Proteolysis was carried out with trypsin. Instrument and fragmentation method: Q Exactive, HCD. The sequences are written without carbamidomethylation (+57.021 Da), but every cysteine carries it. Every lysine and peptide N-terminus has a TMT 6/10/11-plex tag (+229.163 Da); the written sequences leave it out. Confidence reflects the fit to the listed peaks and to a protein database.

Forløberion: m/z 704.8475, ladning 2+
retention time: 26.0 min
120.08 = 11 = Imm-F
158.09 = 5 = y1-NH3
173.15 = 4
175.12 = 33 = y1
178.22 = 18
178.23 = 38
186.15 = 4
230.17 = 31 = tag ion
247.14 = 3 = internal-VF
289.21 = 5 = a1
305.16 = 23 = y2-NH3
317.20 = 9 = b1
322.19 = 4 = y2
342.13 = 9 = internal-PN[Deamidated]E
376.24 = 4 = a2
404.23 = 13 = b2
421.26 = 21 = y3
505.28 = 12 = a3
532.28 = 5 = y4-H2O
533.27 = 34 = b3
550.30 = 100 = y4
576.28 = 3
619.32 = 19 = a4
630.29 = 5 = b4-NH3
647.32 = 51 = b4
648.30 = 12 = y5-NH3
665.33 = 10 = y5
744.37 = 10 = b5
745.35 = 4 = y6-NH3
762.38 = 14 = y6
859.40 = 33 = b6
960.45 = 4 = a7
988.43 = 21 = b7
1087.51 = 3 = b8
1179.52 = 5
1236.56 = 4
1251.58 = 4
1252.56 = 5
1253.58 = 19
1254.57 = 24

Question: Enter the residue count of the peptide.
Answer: 10 residues.

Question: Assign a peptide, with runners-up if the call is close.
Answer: SSENPN[Deamidated]EVFR
Confidence: 99%
Runners-up: none

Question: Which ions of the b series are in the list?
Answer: b1, b2, b3, b4, b5, b6, b7 and b8.

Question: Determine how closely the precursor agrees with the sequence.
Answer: The computed m/z is 704.8489; the error is therefore -2.0 ppm.